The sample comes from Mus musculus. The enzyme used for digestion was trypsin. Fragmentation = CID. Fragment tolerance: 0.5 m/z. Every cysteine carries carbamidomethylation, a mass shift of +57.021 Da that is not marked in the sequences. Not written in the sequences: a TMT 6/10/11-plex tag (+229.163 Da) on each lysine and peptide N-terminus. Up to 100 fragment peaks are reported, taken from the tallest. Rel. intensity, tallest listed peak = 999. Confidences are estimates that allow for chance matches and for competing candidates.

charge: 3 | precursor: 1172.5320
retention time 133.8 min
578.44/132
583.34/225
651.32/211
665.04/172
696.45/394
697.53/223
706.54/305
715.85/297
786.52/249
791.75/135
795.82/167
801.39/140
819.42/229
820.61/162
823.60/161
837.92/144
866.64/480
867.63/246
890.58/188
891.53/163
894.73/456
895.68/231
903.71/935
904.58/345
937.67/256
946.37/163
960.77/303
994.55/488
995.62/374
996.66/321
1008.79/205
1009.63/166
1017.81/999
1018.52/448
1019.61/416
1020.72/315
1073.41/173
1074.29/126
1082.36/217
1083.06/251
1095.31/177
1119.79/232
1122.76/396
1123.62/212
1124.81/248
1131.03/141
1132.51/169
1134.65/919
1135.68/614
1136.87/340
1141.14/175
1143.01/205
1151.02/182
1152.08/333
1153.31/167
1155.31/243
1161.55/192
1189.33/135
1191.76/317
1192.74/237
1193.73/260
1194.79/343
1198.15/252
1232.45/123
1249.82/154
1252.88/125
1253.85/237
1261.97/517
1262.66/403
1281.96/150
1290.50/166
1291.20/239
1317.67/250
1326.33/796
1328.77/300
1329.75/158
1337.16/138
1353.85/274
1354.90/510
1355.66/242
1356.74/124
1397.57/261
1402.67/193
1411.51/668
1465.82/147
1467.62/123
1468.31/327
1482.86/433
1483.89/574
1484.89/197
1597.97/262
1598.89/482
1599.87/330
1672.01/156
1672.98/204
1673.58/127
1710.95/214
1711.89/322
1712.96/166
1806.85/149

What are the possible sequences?
QGYQLAEDGHTCTDIDECAQGAGILCTFR (confidence 99%)

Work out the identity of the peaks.
583.34 y4 | 696.45 y5 | 866.64 y7 | 937.67 y8 | 994.55 y9 | 1122.76 y10 | 1193.73 y11 | 1353.85 y12 | 1482.86 y13 | 1710.95 y15 | 578.44 b3 | 706.54 b4 | 890.58 b6 | 1134.65 b8 | 1328.77 b10 | 665.04 b10^2 | 903.71 b14^2 | 1017.81 b16^2 | 1082.36 b17^2 | 1261.97 b20^2 | 1597.97 b27^2 | 1191.76 y21^2 or b9 | 697.53 y5+i | 867.63 y7+i | 995.62 y9+i | 1123.62 y10+i | 1135.68 b8+i | 1329.75 b10+i

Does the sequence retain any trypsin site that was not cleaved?
The peptide contains none.

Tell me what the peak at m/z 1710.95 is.
m/z 1710.95 represents y15, namely the last 15 residues (IDECAQGAGILCTFR), charge 1+.

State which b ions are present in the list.
b3, b4, b6, b8, b10, b14, b16, b17, b20 and b27.